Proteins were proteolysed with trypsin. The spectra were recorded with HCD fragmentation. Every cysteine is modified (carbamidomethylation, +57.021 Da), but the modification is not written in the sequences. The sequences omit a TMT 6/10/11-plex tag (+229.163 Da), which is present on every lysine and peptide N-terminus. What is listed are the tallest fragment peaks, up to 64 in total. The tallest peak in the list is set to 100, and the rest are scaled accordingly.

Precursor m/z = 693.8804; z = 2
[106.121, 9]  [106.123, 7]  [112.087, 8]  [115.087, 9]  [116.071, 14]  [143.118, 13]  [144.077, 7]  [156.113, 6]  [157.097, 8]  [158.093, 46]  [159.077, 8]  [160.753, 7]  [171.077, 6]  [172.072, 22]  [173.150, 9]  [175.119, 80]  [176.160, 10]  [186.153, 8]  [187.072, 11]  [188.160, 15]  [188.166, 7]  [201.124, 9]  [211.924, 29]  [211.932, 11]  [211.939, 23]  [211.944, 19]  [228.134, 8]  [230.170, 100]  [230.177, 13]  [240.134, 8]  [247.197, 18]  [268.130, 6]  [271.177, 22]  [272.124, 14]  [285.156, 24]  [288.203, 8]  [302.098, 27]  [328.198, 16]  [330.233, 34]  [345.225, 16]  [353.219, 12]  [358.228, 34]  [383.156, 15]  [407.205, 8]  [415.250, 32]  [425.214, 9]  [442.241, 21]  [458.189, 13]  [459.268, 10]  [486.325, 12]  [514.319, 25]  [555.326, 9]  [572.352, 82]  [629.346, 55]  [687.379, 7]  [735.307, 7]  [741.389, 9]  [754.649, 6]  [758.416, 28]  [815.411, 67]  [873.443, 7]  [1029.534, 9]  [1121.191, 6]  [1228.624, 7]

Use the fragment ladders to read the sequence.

Precursor (2+) at m/z 693.8804: neutral mass 1385.746 Da.

For the y series, read from the C-terminus and start from water plus a proton (19.018):
y1 175.119: +156.101 = R
y2 288.203: +113.084 = L/I
y3 345.225: +57.022 = G
y4 459.268: +114.043 = N
y5 572.352: +113.084 = L/I
y6 687.379: +115.027 = D
y7 758.416: +71.037 = A
y8 873.443: +115.027 = D
y? 1029.534: +156.091 = tentatively R, or G + V, order unknown
From the last y ion to the intact peptide (MH+): 357.22 = Q with the terminal +229.16

The b ions, taken from the N-terminus, build up from a proton (1.007):
b1 358.228: +357.221 = Q with the terminal +229.16
b2 415.250: +57.022 = G
b3 514.319: +99.069 = V
b4 629.346: +115.027 = D
b? 815.411: +186.065 = tentatively W, or A + D, or E + G, order unknown

The peptide comes out as QGVDADINGLR, calculated mass 1385.747 Da. The masses do not tell L from I, so that choice is not read from the ladders.

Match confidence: 99%
Matched peaks: 175.119 y1 +R, 288.203 y2 +L, 345.225 y3 +G, 459.268 y4 +N, 572.352 y5 +I, 687.379 y6 +D, 758.416 y7 +A, 873.443 y8 +D, 1029.534 y10 +GV, 358.228 b1 +Q, 415.250 b2 +G, 514.319 b3 +V, 629.346 b4 +D, 815.411 b6 +AD, 158.093 y1-NH3, 271.177 y2-NH3, 328.198 y3-NH3, 442.241 y4-NH3, 555.326 y5-NH3, 741.389 y7-NH3, 330.233 a1, 486.325 a3, 144.077 int NG-CO, 157.097 int GV, 159.077 int DA-CO, 172.072 int NG, 187.072 int DA, 228.134 int IN, 272.124 int GVD, 285.156 int ING, 302.098 int DAD, 112.087 immonium R-NH3, 230.170 intact tag